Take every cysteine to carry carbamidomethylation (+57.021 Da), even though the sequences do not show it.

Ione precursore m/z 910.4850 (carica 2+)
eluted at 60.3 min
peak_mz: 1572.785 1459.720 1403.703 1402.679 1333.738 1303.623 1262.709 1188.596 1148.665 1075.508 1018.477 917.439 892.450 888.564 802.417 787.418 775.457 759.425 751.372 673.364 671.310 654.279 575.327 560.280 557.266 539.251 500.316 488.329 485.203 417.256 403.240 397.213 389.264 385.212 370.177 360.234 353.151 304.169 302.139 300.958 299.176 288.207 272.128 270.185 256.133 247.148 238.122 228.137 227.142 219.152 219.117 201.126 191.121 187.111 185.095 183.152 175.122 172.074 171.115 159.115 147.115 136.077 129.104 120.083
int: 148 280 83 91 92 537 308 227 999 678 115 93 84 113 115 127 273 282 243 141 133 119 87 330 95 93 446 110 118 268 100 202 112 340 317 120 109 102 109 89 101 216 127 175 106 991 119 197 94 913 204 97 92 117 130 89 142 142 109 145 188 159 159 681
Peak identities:
120.083: F immonium
129.104: y1-H2O
136.077: Y immonium
147.115: y1
171.115: LG internal
219.152: a2
247.148: b2
270.185: VLG internal
272.128: GVD internal
360.234: b3
385.212: LGVD internal
397.213: y3
417.256: b4
560.280: y4
673.364: y5
917.439: y7
1075.508: y9
1188.596: y10
1303.623: y11
1459.720: y13
Putative peptide: FVLGVDLGTDEIYSYK as its M+1 isotope (very likely, 90%)
Modified residues: none
Molecular formula: C85H127N17O27
Intensity explained: 48%
Backbone bonds with an ion: 11 of 15
Neutral mass: 1818.955 Da (M+1 peak)
Stretches of unproven order: F1-V2, G8-T9, D10-E11, S14-Y15

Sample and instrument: Experimental condition: material: bacterial cells; medium: meat simulation medium; time: exponential growth phase. Digestion protease: trypsin. MS instrument: Q Exactive HF-X | fragmentation: HCD.